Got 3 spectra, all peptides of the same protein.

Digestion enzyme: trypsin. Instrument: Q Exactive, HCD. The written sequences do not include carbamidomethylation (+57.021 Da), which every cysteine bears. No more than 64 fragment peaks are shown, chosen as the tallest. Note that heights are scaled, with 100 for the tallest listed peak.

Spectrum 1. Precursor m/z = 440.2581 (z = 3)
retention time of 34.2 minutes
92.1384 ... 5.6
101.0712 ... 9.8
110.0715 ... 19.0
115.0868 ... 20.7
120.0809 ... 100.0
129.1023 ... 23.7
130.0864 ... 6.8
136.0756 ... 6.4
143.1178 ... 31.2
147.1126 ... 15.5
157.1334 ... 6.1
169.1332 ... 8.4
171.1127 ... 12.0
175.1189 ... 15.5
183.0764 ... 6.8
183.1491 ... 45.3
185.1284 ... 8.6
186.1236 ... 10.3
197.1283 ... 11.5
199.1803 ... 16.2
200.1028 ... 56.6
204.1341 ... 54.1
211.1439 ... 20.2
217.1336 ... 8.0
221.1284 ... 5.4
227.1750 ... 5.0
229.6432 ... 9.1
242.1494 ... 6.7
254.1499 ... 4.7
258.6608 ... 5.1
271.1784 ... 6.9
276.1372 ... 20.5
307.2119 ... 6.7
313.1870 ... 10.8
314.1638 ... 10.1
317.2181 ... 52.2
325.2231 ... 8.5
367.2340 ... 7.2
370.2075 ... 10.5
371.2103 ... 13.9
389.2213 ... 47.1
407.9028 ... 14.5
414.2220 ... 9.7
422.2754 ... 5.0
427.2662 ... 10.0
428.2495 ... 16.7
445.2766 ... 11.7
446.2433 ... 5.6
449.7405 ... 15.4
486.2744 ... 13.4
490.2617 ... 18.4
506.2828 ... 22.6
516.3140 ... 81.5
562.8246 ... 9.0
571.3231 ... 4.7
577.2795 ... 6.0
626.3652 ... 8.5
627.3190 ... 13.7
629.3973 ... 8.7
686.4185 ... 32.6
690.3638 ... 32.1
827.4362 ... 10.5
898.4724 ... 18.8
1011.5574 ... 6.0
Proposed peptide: M(+15.99)KLPFGIAQIGK [99%]
Identified fragments:
y1 +K	147.1126
y2 +G	204.1341
y3 +I	317.2181
y4 +Q	445.2766
y5 +A	516.3140
y5²⁺	258.6608
y6 +I	629.3973
y7 +G	686.4185
b2 +M(+15.99)K	276.1372
b3 +L	389.2213
b4 +P	486.2744
b6 +FG	690.3638
y1-H2O	129.1023
y1-NH3	130.0864
y2-H2O	186.1236
y4-H2O	427.2662
y4-NH3	428.2495
b3-CH4SO	325.2231
b3-H2O	371.2103
b4-CH4SO	422.2754
b6-CH4SO	626.3652
int. GI-CO	143.1178
int. IA-CO	157.1334
int. GI	171.1127
int. LP-CO	183.1491
int. IA	185.1284
int. AQ	200.1028
int. LP	211.1439
int. QI	242.1494
int. IAQ	313.1870
int. GIAQ	370.2075
Imm-Q	101.0712
Imm-F	120.0809
Probably co-isolated: VPIIASLHSLDR (3+), giving y1 175.1189, b2 197.1283, y4 490.2617, y5 627.3190, y7 827.4362, y8 898.4724, y9 1011.5574

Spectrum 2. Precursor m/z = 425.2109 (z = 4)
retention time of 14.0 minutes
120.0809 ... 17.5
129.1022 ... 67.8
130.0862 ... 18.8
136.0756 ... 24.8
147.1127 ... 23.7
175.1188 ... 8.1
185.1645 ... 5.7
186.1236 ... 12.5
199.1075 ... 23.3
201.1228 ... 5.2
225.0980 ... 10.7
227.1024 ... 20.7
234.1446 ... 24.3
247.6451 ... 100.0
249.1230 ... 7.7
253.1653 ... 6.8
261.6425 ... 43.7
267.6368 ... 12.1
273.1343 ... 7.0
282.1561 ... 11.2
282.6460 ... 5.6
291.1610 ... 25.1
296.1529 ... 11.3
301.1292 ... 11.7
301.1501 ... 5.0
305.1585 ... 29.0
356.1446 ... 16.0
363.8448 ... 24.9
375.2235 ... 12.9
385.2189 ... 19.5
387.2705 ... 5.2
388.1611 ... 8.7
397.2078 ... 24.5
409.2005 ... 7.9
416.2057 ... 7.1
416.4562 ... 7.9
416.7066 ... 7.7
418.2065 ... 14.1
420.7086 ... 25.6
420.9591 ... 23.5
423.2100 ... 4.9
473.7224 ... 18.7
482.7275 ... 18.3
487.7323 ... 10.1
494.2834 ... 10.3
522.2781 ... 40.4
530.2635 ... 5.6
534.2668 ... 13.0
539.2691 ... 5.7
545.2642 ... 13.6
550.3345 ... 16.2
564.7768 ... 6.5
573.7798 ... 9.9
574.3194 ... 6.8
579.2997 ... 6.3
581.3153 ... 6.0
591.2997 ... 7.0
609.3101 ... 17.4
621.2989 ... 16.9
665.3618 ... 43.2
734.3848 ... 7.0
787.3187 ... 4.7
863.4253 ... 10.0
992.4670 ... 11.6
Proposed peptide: LRDHSPEELSHYSK [99%]
Identified fragments:
y1 +K	147.1127
y2 +S	234.1446
y3 +Y	397.2078
y3²⁺	199.1075
y4 +H	534.2668
y4²⁺	267.6368
y5 +S	621.2989
y6 +L	734.3848
y7 +E	863.4253
y8 +E	992.4670
y9²⁺ +P	545.2642
y9³⁺	363.8448
b3 +LRD	385.2189
b4 +H	522.2781
b4²⁺	261.6425
b5 +S	609.3101
b5²⁺	305.1585
b7²⁺ +PE	418.2065
b8²⁺ +E	482.7275
b9²⁺ +L	539.2691
y1-H2O	129.1022
y1-NH3	130.0862
y7-H2O²⁺	423.2100
y8-H2O²⁺	487.7323
b2-NH3	253.1653
b5-H2O	591.2997
b5-H2O²⁺	296.1529
b7-H2O²⁺	409.2005
b8-H2O²⁺	473.7224
b9-H2O²⁺	530.2635
b10-H2O²⁺	573.7798
a4	494.2834
a5	581.3153
precursor-H2O⁴⁺	420.7086
precursor-NH3⁴⁺	420.9591
int. LS	201.1228
int. HS	225.0980
int. PE	227.1024
int. HY-CO	273.1343
int. HY	301.1292
int. PEE	356.1446
int. SHY	388.1611
Imm-Y	136.0756

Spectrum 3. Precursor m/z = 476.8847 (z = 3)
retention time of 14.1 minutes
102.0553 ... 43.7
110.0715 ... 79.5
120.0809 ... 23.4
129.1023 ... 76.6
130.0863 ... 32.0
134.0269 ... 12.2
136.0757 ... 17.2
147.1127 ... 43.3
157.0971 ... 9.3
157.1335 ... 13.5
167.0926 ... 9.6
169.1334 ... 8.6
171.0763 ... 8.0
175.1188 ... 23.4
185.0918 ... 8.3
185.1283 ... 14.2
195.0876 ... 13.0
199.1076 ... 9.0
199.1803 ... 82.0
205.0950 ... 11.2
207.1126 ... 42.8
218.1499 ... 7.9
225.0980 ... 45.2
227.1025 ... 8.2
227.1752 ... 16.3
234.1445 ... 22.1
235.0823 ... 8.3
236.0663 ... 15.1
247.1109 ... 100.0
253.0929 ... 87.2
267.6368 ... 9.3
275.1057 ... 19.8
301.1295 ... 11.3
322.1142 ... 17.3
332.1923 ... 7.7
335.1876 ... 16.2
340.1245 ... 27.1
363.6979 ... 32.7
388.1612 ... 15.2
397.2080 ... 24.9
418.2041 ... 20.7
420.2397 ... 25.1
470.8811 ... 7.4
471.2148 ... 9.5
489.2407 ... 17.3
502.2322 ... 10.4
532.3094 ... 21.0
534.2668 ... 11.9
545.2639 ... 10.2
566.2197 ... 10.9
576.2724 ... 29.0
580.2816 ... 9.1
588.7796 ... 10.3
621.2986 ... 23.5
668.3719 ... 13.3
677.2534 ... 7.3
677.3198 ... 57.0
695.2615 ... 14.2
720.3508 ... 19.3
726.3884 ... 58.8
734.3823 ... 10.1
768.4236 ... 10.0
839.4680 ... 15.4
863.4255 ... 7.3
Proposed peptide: DHSPEELSHYSK [99%]
Identified fragments:
y1 +K	147.1127
y2 +S	234.1445
y3 +Y	397.2080
y3²⁺	199.1076
y4 +H	534.2668
y4²⁺	267.6368
y5 +S	621.2986
y6 +L	734.3823
y7 +E	863.4255
y9²⁺ +PE	545.2639
y10²⁺ +S	588.7796
b2 +DH	253.0929
b3 +S	340.1245
b5 +PE	566.2197
b6 +E	695.2615
y1-H2O	129.1023
y1-NH3	130.0863
b2-H2O	235.0823
b3-H2O	322.1142
b6-H2O	677.2534
a2	225.0980
precursor-H2O³⁺	470.8811
int. SHY	388.1612
Imm-E	102.0553
Imm-H	110.0715
Imm-Y	136.0757
precursor-H2O³⁺ iso1	471.2148

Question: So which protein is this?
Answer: Glycine--tRNA ligase (glyQS, F4LW59, Tepidanaerobacter acetatoxydans).

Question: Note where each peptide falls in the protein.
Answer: MKLPFGIAQIGK (189-200), LRDHSPEELSHYSK (259-272), DHSPEELSHYSK (261-272).

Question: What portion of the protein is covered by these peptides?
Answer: 26 of 460 residues (6%).